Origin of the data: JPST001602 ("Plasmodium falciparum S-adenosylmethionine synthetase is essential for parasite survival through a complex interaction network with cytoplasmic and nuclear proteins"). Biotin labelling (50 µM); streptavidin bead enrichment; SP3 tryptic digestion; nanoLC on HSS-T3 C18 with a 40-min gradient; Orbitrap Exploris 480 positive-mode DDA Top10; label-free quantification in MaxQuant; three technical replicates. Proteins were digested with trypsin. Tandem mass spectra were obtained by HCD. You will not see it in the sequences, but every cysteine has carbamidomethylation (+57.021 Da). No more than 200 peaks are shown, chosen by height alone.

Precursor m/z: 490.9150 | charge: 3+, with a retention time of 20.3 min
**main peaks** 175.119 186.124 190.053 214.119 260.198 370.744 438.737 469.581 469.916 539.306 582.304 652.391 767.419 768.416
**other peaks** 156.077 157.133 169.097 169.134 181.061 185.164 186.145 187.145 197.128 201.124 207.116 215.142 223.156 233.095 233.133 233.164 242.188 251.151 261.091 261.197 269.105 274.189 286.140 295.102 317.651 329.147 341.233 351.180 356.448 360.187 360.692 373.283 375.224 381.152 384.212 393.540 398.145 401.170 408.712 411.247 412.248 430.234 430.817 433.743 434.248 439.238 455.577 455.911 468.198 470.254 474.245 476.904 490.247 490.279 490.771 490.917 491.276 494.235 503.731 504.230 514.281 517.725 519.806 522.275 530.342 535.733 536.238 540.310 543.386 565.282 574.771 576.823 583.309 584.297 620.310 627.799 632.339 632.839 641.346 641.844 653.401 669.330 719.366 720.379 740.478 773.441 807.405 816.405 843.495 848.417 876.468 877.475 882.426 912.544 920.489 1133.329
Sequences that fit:
* (ac)-M(ox)ENHKDDAVLLK (prob. 90%)
PTMs: acetylation on the N-terminus and oxidation on M1; Error: +3.2 ppm; Explained intensity: 16%; Bond coverage: 7 of 11; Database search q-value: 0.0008; Residues the ladder does not order: H4-K5, A8-V9, L11-K12
Assigned peaks:
y3²⁺	187.145
b1	190.053
y2-H2O	242.188
y2	260.198
y3	373.283
p-CH4SO³⁺	469.581
p-CH4SO³⁺ M+1	469.916
p-CH4SO³⁺ M+2	470.254
p³⁺	490.917
y9²⁺	519.806
y5	543.386
y10²⁺	576.823
y11-H2O²⁺	632.339
y11-H2O²⁺ M+1	632.839
y11²⁺	641.346
y11²⁺ M+1	641.844
y7	773.441